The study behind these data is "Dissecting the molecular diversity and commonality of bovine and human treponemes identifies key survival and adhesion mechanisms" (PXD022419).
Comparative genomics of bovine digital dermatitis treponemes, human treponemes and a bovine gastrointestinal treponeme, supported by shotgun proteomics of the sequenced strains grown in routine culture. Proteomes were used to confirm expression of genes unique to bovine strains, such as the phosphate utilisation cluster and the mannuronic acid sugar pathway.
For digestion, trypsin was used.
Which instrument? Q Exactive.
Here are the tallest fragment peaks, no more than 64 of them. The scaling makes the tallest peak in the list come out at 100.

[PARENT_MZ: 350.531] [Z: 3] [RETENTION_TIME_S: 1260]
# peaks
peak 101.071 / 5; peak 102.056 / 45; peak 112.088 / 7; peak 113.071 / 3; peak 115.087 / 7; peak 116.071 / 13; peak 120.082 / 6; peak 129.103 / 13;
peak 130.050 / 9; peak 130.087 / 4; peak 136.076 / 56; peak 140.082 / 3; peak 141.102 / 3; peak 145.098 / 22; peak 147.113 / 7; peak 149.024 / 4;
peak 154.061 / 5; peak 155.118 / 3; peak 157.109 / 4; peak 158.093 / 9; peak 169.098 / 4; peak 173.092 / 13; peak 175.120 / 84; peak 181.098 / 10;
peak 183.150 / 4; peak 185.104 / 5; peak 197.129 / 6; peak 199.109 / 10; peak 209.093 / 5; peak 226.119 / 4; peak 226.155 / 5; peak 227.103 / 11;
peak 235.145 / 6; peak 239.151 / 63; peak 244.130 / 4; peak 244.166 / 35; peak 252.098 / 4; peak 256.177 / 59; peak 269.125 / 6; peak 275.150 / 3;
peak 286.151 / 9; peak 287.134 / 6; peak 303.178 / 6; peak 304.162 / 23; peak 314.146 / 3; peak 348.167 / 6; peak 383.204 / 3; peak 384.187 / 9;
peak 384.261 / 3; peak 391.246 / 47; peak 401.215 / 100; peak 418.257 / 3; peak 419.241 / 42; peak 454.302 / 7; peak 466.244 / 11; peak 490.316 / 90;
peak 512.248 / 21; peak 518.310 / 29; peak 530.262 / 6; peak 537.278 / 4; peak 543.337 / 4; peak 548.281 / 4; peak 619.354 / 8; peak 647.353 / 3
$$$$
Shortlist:
1. KAALEAYQR: high
Elemental formula: C46H76N14O14; Explained intensity: 24%; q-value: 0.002
Annotated peaks:
imm Q: 101.071
imm E: 102.056
imm R-NH3: 112.088
imm Y: 136.076
y1-H2O: 157.109
y1-NH3: 158.093
y1: 175.120
y2-NH3: 286.151
y2: 303.178
b4: 384.261
y3: 466.244
y4: 537.278